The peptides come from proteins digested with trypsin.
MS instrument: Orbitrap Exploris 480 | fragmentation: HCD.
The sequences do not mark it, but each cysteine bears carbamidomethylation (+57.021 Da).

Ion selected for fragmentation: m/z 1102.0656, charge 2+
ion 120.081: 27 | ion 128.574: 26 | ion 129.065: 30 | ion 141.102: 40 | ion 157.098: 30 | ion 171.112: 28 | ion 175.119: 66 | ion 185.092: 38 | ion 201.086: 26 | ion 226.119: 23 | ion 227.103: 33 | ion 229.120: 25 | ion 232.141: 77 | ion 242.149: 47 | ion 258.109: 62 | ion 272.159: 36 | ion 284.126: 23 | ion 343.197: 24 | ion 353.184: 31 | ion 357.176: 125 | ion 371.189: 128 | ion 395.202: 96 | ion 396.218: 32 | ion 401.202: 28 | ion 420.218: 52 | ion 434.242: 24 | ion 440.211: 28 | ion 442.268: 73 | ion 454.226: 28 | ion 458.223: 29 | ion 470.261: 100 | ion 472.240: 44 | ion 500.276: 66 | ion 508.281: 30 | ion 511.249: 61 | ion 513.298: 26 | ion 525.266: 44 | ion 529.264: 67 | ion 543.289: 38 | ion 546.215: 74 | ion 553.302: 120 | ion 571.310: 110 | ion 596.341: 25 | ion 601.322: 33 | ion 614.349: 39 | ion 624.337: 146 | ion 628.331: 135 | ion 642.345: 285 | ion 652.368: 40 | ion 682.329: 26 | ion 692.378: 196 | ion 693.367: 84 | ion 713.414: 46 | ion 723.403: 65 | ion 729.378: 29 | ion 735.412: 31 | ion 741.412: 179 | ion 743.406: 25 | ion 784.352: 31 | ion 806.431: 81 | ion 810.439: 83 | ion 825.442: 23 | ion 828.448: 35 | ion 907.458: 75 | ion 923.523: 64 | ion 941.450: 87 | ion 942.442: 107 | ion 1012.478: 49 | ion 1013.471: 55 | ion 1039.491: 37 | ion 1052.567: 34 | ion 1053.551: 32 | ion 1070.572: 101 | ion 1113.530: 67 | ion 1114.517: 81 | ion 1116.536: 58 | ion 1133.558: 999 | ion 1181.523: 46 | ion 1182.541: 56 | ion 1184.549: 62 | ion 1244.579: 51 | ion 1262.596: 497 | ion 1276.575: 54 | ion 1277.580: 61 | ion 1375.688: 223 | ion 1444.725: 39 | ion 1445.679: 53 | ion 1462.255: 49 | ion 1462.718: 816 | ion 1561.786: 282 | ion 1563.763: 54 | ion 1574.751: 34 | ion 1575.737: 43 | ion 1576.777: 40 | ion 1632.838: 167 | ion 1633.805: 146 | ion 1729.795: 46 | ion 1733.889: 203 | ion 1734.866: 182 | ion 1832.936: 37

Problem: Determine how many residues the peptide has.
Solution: The peptide is 21 residues long.

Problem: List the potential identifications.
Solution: LGAEVTAVSLEPETNPSLYGR
Certainty: 99%
Next best: none

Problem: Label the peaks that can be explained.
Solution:
  129.065 internal GA
  157.098 internal PS-CO
  171.112 b2
  175.119 y1
  185.092 internal PS
  201.086 internal AE
  227.103 internal EP
  229.120 internal EV
  232.141 y2
  242.149 b3
  258.109 internal GAE
  272.159 internal VTA
  343.197 a4
  353.184 b4-H2O
  357.176 internal GAEV
  371.189 b4
  395.202 y3
  401.202 internal AEVT
  442.268 a5
  470.261 b5
  508.281 y4
  553.302 b6-H2O
  571.310 b6
  614.349 a7
  624.337 b7-H2O
  642.345 b7
  692.378 y6
  713.414 a8
  723.403 b8-H2O
  741.412 b8
  810.439 b9-H2O
  828.448 b9
  907.458 y8
  923.523 b10-H2O
  1052.567 b11-H2O
  1070.572 b11
  1116.536 y10-NH3
  1133.558 y10
  1244.579 y11-H2O
  1262.596 y11
  1375.688 y12
  1444.725 y13-H2O
  1445.679 y13-NH3
  1462.718 y13
  1561.786 y14
  1632.838 y15
  1733.889 y16
  1832.936 y17

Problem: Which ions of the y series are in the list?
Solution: y1, y2, y3, y4, y6, y8, y10, y11, y12, y13, y14, y15, y16 and y17.